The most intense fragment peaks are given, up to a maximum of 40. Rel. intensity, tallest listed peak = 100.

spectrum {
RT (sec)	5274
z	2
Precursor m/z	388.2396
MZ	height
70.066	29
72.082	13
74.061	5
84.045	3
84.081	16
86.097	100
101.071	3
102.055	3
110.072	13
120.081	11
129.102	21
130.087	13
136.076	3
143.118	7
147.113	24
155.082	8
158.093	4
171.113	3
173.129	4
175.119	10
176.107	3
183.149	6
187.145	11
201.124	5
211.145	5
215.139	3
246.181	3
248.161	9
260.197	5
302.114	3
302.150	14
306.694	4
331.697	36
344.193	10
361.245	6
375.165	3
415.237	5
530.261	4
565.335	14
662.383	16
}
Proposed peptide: LPGFLTK (prob. 0.98)
Mods: none; Formula: C38H62N8O9; Calculated monoisotopic mass: 774.4640 Da; Intensity explained: 77%; Bond coverage: 5 of 6; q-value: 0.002
Peaks accounted for:
m/z 70.066: Imm-P
m/z 74.061: Imm-T
m/z 84.081: Imm-K-17
m/z 86.097: Imm-L/I
m/z 120.081: Imm-F
m/z 129.102: y1-18
m/z 130.087: y1-17
m/z 147.113: y1
m/z 155.082: internal PG
m/z 183.149: a2
m/z 187.145: internal LT-28
m/z 211.145: b2
m/z 215.139: internal LT
m/z 248.161: y2
m/z 302.150: internal PGF
m/z 331.697: y6^2+
m/z 361.245: y3
m/z 415.237: b4
m/z 565.335: y5
m/z 662.383: y6

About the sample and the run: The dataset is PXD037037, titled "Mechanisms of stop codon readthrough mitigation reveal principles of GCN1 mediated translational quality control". The study covers Caenorhabditis elegans and Homo sapiens. Digestion protease: trypsin. How were the spectra acquired? On Q Exactive HF, using HCD.